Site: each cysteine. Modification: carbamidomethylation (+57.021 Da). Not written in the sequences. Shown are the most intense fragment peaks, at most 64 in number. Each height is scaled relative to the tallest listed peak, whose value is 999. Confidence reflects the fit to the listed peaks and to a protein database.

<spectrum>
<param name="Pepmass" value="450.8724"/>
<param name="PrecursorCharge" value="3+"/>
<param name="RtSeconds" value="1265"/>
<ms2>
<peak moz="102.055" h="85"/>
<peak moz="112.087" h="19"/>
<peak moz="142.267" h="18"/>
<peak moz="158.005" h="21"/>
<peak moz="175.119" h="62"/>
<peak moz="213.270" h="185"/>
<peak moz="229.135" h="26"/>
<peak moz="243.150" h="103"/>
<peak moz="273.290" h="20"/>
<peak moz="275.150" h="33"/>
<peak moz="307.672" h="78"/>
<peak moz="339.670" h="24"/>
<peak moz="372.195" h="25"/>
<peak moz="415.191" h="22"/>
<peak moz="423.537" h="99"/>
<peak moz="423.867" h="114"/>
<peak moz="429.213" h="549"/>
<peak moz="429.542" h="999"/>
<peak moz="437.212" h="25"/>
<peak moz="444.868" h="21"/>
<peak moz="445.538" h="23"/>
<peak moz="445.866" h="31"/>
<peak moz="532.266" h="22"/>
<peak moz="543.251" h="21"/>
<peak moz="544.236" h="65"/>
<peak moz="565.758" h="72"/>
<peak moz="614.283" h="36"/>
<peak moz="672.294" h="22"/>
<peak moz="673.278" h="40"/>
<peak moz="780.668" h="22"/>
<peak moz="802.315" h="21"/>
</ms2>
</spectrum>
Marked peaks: 175.119 [y1 +R], 275.150 [y4^2 +AM[Oxidation]R], 339.670 [y5^2 +E], 415.191 [b3 +RQ[Deamidated]E], 544.236 [b4 +E], 673.278 [b5 +E], 802.315 [b6 +E], 532.266 [y4-17], 243.150 [y4-64^2], 307.672 [y5-64^2], 429.542 [parent-64^3], 444.868 [parent-18^3], 102.055 [imm. E], 112.087 [imm. R-17]
Putative peptide: RQ[Deamidated]EEEEAM[Oxidation]RR
Chance of being right: 80%
Other possibilities: none close
Precursor neutral mass: 1349.595 Da

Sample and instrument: Origin (species): Mus musculus. The sample: strain: mHippoE-2; material: hippocampal cell line lysate; extract: RNA pulldown, streptavidin-agarose, biotin elution. Digestion protease: trypsin. Measurements were performed with Q Exactive HF as the instrument.